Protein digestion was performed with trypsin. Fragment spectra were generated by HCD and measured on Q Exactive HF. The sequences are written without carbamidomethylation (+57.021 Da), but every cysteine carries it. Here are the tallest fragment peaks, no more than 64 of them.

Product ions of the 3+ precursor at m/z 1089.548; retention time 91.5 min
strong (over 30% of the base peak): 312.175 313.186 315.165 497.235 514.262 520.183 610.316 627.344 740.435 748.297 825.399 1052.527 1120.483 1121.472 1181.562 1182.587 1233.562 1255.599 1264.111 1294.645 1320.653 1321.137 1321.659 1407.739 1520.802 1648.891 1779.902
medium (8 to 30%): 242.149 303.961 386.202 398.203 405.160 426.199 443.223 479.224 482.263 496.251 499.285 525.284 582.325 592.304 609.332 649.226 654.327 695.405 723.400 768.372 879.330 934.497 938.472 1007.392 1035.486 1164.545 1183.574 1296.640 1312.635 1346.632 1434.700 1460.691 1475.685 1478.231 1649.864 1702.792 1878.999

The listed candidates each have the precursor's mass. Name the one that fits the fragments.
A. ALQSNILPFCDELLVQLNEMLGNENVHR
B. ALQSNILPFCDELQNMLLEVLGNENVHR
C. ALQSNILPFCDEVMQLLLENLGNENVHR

C

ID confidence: 99%
Fragment annotation:
internal LQ: 242.15
y2: 312.18
b3: 313.19
internal SNI: 315.17
internal PFC: 405.16
internal LQSN: 443.22
b5-H2O: 496.25
b5-NH3: 497.24
b5: 514.26
internal PFCD: 520.18
y4: 525.28
b6-H2O: 609.33
b6-NH3: 610.32
b6: 627.34
internal PFCDE: 649.23
y5: 654.33
b7-NH3: 723.40
b7: 740.44
internal PFCDEV: 748.30
y6: 768.37
y7: 825.40
y8: 938.47
y9-NH3: 1035.49
y9: 1052.53
y10-NH3: 1164.55
y10: 1181.56
y21-NH3^2+: 1255.60
y21^2+: 1264.11
y11: 1294.65
y22^2+: 1320.65
y12: 1407.74
y13: 1520.80
y14: 1648.89
y15: 1779.90
y16: 1879.00